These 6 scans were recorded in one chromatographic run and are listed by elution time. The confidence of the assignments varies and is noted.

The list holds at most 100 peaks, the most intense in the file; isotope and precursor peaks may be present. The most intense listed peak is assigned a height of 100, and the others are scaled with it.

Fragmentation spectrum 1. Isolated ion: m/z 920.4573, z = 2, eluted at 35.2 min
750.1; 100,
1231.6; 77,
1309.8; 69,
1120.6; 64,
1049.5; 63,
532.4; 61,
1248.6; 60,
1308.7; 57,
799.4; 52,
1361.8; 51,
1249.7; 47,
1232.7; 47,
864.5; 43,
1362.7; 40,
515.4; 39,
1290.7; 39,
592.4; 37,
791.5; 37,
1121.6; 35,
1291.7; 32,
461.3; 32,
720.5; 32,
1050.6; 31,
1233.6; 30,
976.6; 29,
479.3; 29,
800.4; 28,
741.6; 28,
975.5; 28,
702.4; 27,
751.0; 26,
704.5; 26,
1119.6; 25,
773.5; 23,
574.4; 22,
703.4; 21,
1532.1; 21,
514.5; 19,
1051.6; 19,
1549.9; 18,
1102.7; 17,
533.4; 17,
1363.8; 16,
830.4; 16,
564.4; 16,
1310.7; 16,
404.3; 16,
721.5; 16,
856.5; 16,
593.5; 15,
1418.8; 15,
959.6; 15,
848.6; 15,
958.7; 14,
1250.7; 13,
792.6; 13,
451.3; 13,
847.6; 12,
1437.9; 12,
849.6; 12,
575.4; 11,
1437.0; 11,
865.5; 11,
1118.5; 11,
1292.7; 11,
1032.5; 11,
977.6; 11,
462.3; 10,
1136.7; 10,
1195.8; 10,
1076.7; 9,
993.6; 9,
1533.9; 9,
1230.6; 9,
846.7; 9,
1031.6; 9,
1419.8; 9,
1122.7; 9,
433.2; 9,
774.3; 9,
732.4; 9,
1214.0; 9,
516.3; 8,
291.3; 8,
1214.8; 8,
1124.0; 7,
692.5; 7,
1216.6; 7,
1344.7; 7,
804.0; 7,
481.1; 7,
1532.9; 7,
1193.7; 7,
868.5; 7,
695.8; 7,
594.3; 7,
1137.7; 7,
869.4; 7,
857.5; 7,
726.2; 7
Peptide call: EIVHIQAGQC(+57.02)GN(+0.98)QIGSK (fairly high, 95%)
Molecular formula: C76H126N24O27S | Bond coverage: 14 of 16 | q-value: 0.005 | Observed mass: 1838.900 Da
Identified fragments:
mz,ion
750.1,y14++
1120.6,y11
1049.5,y10
532.4,y5
1248.6,y12
1308.7,b12
799.4,y15++
1361.8,y13
1249.7,y12 M+1
864.5,y8
1362.7,y13 M+1
1290.7,b12-H2O
592.4,b5
791.5,b7
1121.6,y11 M+1
1291.7,b12-H2O M+1
461.3,b4-H2O
720.5,b6
1050.6,y10 M+1
976.6,b9
479.3,b4
975.5,y9-NH3
702.4,b6-H2O
704.5,y7
1119.6,b10-NH3
773.5,b7-H2O
574.4,b5-H2O
1549.9,b14
533.4,y5 M+1
830.4,b8-H2O
564.4,a5
404.3,y4
721.5,b6 M+1
593.5,b5 M+1
1418.8,b13-H2O
959.6,b9-NH3
848.6,b8
958.7,b9-H2O
792.6,b7 M+1
451.3,a4
575.4,b5-H2O M+1
865.5,y8 M+1
1032.5,y10-NH3
977.6,b9 M+1
462.3,b4-H2O M+1
1136.7,b10
1230.6,y12-H2O
1031.6,y10-H2O
1419.8,b13-H2O M+1
774.3,b7-H2O M+1
291.3,y3
692.5,a6
1344.7,y13-NH3
804.0,b15++
1193.7,b11
1137.7,b10 M+1

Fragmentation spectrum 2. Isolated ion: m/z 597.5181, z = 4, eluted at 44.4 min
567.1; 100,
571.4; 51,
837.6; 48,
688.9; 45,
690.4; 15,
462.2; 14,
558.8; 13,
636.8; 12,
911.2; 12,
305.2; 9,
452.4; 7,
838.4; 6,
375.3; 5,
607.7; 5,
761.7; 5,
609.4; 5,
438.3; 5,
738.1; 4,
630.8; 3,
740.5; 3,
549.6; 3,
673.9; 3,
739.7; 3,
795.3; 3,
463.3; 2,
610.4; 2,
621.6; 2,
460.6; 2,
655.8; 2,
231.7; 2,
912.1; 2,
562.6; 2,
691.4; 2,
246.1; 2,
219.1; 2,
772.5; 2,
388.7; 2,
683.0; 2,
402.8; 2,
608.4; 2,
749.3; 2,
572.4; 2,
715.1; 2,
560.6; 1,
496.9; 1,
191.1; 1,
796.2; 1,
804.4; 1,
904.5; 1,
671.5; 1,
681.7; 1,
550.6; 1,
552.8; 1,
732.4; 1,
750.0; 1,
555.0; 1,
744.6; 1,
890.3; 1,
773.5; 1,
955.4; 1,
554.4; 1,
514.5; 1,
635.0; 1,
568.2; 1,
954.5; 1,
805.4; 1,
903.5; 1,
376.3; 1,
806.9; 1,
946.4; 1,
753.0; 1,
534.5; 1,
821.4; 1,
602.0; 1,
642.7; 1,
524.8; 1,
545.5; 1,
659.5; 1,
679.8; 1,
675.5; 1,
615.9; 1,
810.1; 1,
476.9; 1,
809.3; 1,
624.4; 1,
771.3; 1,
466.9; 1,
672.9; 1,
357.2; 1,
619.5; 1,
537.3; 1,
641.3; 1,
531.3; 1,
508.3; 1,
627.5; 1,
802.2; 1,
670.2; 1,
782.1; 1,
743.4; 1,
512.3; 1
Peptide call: AFVHWYVGE(+57.02)GMEEGEFSEAR (very low, 10%); else AFVHWYVGEGME(+57.02)EGEFSEAR (very low, 10%); else AFVHWYVGEGM(+57.02)EEGEFSEAR (very low, 10%)
Too few site-determining ions to place the modification firmly.
Observed mass: 2386.043 Da
Identified fragments under the best match:
mz,ion
462.2,y4
305.2,y5++
452.4,b7++
375.3,y3
609.4,y5
795.3,y7
463.3,y4 M+1
610.4,y5 M+1
231.7,y4++
246.1,y2
796.2,y7 M+1
376.3,y3 M+1

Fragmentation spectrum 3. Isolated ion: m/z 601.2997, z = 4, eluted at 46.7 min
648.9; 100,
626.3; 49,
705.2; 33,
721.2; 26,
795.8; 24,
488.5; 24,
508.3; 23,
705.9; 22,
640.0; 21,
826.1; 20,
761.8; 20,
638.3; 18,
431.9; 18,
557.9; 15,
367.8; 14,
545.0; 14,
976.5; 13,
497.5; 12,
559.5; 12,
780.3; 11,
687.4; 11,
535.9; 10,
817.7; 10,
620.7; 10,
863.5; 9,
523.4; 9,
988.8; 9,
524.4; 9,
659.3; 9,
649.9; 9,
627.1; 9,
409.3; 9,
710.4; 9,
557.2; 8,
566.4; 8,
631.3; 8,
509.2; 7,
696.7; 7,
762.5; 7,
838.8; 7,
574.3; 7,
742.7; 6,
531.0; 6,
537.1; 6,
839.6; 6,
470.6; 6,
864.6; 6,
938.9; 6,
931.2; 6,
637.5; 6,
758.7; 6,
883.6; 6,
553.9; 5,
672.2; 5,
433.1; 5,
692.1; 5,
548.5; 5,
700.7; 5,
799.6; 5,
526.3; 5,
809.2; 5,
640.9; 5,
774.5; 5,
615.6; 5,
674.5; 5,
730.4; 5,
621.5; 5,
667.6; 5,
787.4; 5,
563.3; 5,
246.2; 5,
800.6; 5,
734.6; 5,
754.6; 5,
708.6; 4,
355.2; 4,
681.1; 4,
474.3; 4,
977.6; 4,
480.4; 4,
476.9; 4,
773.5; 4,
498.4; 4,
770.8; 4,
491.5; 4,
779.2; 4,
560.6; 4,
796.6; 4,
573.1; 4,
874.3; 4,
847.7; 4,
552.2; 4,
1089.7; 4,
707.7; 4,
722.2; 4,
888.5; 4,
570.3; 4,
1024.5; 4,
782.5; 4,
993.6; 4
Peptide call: QLFHPEQLISGKEDAANN(+0.98)YAR (low, 55%); else QLFHPEQLISGKEDAAN(+0.98)NYAR (low, 45%)
Too few site-determining ions to place the modification firmly.
Observed mass: 2401.170 Da
Identified fragments under the best match:
mz,ion
648.9,y12++
626.3,b11++ or y17+++
705.2,y13++
721.2,y19+++
508.3,b4-H2O or y14+++
640.0,y12-H2O++
826.1,y15++
761.8,y14++
638.3,y5
976.5,b8-NH3
780.3,y7
863.5,b7-NH3
988.8,b18-H2O++
409.3,y3
864.6,b7-NH3 M+1
526.3,b4
246.2,y2
977.6,b8-NH3 M+1
1024.5,y9
993.6,b8

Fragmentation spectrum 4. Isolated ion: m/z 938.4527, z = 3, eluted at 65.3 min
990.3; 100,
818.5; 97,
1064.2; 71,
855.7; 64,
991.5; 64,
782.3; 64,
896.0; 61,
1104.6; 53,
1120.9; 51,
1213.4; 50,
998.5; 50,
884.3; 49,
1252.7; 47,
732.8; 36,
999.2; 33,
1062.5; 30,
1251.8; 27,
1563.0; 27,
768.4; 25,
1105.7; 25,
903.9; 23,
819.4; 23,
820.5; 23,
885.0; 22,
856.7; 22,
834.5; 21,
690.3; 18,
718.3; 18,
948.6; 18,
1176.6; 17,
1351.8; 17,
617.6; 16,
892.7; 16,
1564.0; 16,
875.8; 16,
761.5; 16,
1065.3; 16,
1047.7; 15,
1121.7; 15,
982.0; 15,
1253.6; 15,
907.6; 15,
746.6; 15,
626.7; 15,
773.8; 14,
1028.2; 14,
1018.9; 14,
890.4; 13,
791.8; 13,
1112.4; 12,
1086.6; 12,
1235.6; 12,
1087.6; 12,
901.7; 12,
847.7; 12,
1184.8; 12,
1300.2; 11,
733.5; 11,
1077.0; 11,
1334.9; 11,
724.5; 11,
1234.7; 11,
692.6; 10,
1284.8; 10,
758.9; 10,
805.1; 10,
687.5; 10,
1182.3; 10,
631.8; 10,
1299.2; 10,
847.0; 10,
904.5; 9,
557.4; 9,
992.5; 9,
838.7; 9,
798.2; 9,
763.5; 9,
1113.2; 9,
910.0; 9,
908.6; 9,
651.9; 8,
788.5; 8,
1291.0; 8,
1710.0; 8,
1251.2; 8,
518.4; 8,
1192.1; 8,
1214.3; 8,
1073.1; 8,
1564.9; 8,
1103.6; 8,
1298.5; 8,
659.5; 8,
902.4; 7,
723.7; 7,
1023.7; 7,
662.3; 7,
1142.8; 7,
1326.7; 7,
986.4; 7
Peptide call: AGPYGQIFRPDNFVFGQTGAGN(+0.98)NWAK (medium, 75%); else AGPYGQIFRPDNFVFGQTGAGNN(+0.98)WAK (very low, 20%)
Too few site-determining ions to place the modification firmly.
Observed mass: 2812.336 Da
Identified fragments under the best match:
mz,ion
818.5,y8
1064.2,y19++
855.7,b15++
782.3,b14++
896.0,y24+++
1104.6,y11
1120.9,y20++
1213.4,y22++
998.5,b18++
884.3,b16++
732.8,b13++
1062.5,b20++
1251.8,y12
1563.0,b14
1105.7,y11 M+1
819.4,y8 M+1
834.5,b8
690.3,y6
1564.0,b14 M+1
761.5,y7
1047.7,y10
1086.6,y11-H2O
1184.8,y21++ or b11-H2O
1234.7,y12-NH3
687.5,b7
557.4,b6-NH3
1710.0,b15
518.4,y4
723.7,b13-H2O++

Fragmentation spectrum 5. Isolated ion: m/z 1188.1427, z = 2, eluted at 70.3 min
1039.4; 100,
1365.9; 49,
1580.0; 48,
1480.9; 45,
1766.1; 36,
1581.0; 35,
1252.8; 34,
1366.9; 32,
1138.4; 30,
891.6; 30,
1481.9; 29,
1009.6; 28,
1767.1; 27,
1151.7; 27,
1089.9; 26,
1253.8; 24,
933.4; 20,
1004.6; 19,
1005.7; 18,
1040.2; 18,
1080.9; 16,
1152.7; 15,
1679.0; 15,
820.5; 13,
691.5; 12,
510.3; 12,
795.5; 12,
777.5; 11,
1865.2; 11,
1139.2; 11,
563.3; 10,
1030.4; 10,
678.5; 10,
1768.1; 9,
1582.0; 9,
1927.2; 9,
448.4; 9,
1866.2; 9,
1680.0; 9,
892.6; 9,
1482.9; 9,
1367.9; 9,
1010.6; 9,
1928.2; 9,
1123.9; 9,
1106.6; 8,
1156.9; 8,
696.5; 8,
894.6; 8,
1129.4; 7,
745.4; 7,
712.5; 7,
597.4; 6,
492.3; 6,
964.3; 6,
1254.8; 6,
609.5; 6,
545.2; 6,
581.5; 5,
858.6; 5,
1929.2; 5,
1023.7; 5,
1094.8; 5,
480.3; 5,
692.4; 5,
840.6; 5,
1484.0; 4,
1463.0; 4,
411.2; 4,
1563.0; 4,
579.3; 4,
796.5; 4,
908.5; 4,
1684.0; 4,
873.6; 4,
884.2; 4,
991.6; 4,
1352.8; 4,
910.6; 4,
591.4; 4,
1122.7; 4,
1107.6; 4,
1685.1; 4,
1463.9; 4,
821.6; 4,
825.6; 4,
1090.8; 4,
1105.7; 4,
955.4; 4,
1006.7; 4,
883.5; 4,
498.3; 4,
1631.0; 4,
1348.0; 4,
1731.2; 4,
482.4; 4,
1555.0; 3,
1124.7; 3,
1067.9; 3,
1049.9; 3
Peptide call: VPTPDVSVVDLTFLAEKDTSIK via the M+1 peak (high, 99%)
Molecular formula: C107H176N24O36 | Bond coverage: 17 of 21 | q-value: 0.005 | Protein: Glyceraldehyde-3-phosphate dehydrogenase (gapC, Q43311) | Location: 250-271 | Observed mass: 2374.271 Da (M+1 peak)
Identified fragments:
mz,ion
1039.4,y19++
1365.9,y12
1580.0,y14
1480.9,y13
1766.1,y16
1581.0,y14 M+1
1252.8,y11
1366.9,y12 M+1
1138.4,y21++
891.6,y8
1481.9,y13 M+1
1009.6,b10
1767.1,y16 M+1
1151.7,y10
1089.9,y20++
1253.8,y11 M+1
933.4,y17++
1004.6,y9
1080.9,y20-H2O++
1152.7,y10 M+1
1679.0,y15
820.5,y7
691.5,y6
510.3,b5
795.5,b8
777.5,b8-H2O
1865.2,y17
563.3,y5
678.5,b7-H2O
1927.2,b18
448.4,y4
1866.2,y17 M+1
1680.0,y15 M+1
892.6,y8 M+1
1010.6,b10 M+1
1928.2,b18 M+1
696.5,b7
894.6,b9
492.3,b5-H2O
609.5,b6
581.5,a6
1094.8,a11
692.4,y6 M+1
1463.0,y13-H2O
1563.0,y14-NH3
796.5,b8 M+1
1684.0,b16
873.6,y8-H2O
991.6,b10-H2O
1352.8,b13-H2O
591.4,b6-H2O
1122.7,b11
1685.1,b16 M+1
821.6,y7 M+1
883.5,y16++
1348.0,y12-H2O
482.4,a5
1555.0,b15

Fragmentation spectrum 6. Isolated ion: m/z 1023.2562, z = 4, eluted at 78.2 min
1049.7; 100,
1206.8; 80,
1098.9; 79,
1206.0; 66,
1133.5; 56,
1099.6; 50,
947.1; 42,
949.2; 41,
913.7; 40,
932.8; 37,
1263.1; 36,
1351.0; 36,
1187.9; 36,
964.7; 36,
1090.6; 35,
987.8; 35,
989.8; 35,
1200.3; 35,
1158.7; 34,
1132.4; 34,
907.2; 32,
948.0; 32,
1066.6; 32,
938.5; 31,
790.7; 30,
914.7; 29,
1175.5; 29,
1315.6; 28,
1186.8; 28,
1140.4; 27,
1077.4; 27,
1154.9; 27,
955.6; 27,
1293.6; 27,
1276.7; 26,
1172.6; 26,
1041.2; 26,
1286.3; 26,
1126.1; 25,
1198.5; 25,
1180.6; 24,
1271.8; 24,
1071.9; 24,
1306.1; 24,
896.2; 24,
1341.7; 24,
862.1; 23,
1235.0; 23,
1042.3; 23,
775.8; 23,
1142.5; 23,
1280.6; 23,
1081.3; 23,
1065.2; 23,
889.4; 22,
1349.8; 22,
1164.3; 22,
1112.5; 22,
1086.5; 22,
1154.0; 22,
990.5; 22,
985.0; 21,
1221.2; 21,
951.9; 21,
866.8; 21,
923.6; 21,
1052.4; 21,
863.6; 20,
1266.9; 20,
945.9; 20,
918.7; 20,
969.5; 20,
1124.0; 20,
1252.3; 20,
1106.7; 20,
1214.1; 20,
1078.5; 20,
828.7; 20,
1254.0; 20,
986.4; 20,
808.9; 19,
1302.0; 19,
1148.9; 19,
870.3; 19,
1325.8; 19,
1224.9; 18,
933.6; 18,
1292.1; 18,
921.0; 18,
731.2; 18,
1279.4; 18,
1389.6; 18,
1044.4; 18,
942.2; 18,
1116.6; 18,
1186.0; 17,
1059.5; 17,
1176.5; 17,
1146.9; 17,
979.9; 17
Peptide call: TIVM(+15.99)GVNHTEYQASMDVVSNASC(+57.02)TTN(+0.98)C(+57.02)LAPLVHVLLK (very low, 35%); else TIVM(+15.99)GVNHTEYQASMDVVSN(+0.98)ASC(+57.02)TTNC(+57.02)LAPLVHVLLK (very low, 35%); else TIVM(+15.99)GVN(+0.98)HTEYQASMDVVSNASC(+57.02)TTNC(+57.02)LAPLVHVLLK (very low, 10%); else TIVM(+15.99)GVNHTEYQASMDVVSNASC(+57.02)TTNC(+57.02)LAPLVHVLLK via the M+1 peak (very low, 5%)
Protein: Glyceraldehyde-3-phosphate dehydrogenase (gapC, Q43311) | Location: 144-180 | Observed mass: 4088.996 Da
Identified fragments under the best match:
mz,ion
1206.8,y22++
1098.9,b10
1099.6,y20++
947.1,b17++
1263.1,y11
989.8,y9

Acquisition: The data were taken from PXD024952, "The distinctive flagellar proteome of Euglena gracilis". The sample originates from Euglena gracilis. Proteomic study of the flagella and pellicle of the photosynthetic protist Euglena gracilis. Isolated flagellar and pellicle fractions were each compared with whole cell lysate, three replicates each, to find proteins enriched in each fraction. Flagella released by ethanol treatment and collected by differential centrifugation; pellicle isolated by sonication and sucrose gradient; whole cell lysate by sonication. Short in-gel SDS-PAGE with tryptic digest; nano LC-MS/MS on Orbitrap Velos Pro. The sample: strain: Z1; medium: Hutner's medium; material: flagellar fraction. The enzyme used for digestion was trypsin. Instrument: LTQ Orbitrap Velos, CID. The fragment scans are low resolution (about ±0.5 m/z).